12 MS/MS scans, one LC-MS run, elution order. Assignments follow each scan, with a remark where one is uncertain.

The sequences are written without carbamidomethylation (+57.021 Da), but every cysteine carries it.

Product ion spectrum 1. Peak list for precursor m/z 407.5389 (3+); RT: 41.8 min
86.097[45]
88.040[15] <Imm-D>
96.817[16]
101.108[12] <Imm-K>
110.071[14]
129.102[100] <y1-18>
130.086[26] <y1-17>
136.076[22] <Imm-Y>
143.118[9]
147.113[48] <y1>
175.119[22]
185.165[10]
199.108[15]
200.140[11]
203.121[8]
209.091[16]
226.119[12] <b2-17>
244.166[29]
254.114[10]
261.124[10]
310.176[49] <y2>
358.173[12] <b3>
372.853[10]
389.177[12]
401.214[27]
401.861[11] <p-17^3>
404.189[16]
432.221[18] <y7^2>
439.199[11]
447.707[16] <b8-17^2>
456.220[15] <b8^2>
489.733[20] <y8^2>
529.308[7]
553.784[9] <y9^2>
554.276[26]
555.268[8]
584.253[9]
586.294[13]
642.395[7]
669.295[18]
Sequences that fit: {"NKDQRPGDYK": "99%"}
Formula: C51H81N17O18
Precursor error: +0.3 ppm
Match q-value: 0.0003
Order not fixed by the main ion series: Q4-D8

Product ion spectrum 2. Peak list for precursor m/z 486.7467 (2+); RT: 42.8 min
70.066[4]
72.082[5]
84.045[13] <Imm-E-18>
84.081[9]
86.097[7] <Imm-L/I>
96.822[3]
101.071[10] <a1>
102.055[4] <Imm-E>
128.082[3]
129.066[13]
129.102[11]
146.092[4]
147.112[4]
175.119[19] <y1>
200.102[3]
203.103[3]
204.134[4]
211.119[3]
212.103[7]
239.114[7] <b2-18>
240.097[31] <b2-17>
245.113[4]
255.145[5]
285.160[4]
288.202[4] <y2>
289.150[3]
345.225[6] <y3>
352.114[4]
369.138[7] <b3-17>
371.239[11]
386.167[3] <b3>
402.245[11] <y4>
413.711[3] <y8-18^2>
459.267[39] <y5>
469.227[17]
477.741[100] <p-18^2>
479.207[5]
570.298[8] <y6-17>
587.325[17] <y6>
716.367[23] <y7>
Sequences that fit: {"QQEQGGGIR": "99%"}
Formula: C38H65N15O15
Precursor error: +0.4 ppm
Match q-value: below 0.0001
Order not fixed by the main ion series: none

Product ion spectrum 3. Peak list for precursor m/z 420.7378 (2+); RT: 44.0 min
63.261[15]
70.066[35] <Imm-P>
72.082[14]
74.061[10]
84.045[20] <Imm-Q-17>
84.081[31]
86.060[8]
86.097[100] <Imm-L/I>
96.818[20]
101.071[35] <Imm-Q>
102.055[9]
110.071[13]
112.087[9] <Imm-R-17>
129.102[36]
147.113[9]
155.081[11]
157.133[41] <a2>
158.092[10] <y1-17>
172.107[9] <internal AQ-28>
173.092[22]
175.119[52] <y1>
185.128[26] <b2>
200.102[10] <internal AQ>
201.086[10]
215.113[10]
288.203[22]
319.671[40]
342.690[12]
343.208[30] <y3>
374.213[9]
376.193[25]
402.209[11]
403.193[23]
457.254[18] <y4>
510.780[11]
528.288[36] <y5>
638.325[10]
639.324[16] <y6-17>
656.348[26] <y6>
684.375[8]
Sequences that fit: {"LAQANPAR": "99%"}
Formula: C35H61N13O11
Precursor error: -0.4 ppm
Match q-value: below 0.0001
Order not fixed by the main ion series: L1-A2, P6-A7

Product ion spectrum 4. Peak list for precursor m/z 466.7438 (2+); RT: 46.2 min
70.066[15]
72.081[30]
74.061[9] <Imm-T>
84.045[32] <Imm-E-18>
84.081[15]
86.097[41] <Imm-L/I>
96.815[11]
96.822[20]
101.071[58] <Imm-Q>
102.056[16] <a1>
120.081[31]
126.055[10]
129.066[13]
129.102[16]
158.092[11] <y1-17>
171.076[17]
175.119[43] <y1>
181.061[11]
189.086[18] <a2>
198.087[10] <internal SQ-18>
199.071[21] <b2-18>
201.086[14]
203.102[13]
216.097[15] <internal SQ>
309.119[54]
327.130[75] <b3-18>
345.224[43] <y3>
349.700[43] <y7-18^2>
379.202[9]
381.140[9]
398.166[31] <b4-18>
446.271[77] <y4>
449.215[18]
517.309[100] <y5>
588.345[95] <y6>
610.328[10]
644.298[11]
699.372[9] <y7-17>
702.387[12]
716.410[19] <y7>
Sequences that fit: {"ESQAATGLR": "99%"}
Formula: C37H65N13O15
Precursor error: +0.8 ppm
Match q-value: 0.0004
Order not fixed by the main ion series: E1-S2, G7-L8

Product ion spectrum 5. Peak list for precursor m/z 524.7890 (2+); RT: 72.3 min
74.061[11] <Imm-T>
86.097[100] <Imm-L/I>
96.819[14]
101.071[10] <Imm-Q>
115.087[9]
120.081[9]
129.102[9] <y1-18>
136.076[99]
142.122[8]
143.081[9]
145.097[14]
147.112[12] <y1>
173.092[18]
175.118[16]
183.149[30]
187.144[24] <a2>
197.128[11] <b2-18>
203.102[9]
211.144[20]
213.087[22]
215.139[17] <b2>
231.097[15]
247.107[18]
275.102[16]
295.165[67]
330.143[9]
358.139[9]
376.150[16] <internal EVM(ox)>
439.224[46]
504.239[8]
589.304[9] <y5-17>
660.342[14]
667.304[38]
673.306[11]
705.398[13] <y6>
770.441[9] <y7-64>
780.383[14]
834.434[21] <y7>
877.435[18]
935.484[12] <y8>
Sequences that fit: {"LTEVM(ox)QALK": "99%"}
Formula: C45H81N11O15S
Precursor error: +0.0 ppm
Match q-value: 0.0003
Order not fixed by the main ion series: V4-L8

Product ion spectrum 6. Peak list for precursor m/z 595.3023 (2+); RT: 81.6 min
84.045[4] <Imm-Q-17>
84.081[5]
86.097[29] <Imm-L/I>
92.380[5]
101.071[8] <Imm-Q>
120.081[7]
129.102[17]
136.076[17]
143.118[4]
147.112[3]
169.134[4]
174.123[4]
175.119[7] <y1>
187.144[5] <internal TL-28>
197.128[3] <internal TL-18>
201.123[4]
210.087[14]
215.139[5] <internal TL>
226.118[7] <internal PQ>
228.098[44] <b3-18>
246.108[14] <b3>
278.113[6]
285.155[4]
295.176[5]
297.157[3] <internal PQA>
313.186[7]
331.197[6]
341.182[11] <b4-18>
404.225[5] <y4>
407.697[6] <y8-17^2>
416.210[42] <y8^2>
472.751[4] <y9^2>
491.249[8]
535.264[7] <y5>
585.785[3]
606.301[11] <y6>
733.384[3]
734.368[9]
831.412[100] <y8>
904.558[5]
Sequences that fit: {"GSTLPQAMATGR": "99%"}
Formula: C48H84N16O17S
Precursor error: -1.7 ppm
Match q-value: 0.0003
Order not fixed by the main ion series: G1-T3, P5-Q6, A9-G11

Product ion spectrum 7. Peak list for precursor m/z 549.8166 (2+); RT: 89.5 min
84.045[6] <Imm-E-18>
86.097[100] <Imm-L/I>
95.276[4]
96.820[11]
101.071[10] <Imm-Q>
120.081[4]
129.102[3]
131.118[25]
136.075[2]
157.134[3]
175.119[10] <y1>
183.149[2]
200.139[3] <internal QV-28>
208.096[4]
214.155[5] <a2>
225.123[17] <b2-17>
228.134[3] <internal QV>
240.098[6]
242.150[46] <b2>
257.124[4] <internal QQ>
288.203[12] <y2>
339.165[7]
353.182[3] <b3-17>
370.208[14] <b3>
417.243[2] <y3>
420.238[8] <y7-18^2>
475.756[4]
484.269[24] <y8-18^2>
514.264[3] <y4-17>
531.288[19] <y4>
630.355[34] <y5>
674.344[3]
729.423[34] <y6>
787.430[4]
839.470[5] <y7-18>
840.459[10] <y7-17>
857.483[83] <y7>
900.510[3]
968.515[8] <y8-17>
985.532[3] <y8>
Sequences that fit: {"IQQVVNELR": "99%"}
Formula: C47H83N15O15
Precursor error: -0.6 ppm
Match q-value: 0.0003
Order not fixed by the main ion series: none

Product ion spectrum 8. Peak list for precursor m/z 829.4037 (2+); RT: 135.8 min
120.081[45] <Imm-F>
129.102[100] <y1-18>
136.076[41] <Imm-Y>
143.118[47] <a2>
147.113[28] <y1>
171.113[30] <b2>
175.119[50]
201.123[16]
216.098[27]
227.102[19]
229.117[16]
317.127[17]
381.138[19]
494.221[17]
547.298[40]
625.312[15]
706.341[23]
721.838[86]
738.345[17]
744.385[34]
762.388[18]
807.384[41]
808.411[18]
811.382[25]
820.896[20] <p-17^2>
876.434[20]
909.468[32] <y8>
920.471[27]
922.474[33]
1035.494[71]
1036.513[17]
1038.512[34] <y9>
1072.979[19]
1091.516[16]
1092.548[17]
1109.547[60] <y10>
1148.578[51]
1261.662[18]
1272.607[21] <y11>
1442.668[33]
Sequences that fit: {"AVTNYAESESLQAFK": "90%"}
Formula: C73H112N18O26
Precursor error: -4.0 ppm
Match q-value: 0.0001
Order not fixed by the main ion series: A1-V2, T3-N4, S8-F14

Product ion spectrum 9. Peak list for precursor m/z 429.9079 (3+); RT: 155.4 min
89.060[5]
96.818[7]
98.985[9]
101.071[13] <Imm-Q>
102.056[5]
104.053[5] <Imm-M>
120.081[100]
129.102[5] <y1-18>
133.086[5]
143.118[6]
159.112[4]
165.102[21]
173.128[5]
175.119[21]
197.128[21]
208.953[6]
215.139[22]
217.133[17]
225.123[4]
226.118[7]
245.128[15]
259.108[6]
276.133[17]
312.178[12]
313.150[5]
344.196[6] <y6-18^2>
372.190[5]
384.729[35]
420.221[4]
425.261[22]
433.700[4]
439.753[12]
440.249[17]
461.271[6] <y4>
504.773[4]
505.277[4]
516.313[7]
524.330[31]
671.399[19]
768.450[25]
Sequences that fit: {"AAQLAQMILNSK": "60%"}

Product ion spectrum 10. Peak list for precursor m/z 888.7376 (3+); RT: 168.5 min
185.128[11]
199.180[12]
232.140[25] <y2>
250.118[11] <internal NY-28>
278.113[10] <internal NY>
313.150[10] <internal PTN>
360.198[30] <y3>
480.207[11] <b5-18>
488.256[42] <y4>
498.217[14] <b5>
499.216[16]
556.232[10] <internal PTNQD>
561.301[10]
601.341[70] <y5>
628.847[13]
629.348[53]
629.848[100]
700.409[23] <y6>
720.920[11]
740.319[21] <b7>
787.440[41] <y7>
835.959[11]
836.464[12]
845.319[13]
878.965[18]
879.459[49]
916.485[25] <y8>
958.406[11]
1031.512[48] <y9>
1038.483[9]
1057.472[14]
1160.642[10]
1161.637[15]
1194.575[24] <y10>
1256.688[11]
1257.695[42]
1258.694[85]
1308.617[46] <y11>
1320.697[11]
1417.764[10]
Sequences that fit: {"(pyro)-QTSPTNQDSSDLVNYDESVLQQGR": "99%"}
Formula: C109H170N32O46
Precursor error: -1.4 ppm
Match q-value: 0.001
Order not fixed by the main ion series: Q1-T5, N6-Q7, D8-V13, G23-R24

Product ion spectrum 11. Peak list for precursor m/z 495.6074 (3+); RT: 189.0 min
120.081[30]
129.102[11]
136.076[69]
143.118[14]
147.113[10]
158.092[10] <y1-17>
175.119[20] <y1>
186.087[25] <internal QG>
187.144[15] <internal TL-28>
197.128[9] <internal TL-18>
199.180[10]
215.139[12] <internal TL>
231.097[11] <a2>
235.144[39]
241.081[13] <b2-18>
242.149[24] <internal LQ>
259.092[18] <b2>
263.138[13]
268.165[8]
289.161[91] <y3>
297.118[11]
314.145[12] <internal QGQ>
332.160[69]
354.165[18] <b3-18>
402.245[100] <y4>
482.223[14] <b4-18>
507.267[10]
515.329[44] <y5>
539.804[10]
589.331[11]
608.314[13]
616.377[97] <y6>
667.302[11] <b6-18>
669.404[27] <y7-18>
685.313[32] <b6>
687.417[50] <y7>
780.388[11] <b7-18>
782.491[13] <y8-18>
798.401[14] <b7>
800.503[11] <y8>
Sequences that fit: {"EELQGQIATLLGGR": "99%"}
Formula: C63H109N19O22
Precursor error: +0.6 ppm
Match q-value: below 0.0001
Order not fixed by the main ion series: L3-Q6

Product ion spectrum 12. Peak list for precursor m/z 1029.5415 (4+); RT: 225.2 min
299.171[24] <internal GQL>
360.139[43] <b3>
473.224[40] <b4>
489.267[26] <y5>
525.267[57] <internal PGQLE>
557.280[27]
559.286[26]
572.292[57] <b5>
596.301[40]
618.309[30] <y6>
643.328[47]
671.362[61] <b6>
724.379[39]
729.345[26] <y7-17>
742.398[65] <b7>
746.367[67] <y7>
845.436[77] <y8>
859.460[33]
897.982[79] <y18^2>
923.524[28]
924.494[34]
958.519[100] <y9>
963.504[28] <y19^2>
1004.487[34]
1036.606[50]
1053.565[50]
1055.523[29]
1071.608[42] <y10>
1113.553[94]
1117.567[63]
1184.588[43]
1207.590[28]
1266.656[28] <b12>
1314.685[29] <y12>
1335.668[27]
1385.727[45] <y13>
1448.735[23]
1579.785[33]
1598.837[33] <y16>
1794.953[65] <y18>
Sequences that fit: {"TEEIVVAPGQLEPVGSVQDIQMPVGGVADQILVQEGDAVK": "90%"}
Formula: C179H296N46O62S
Precursor error: +5.5 ppm
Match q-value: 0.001
Order not fixed by the main ion series: T1-E3, P8-E12, P13-Q21, P23-V24, G25-V27, D29-Q30, G36-K40

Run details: Sample conditions: organism: Synechococcus; treatment: cyanophage infection. Digested with trypsin. Mass spectrometer Q Exactive, fragmentation HCD.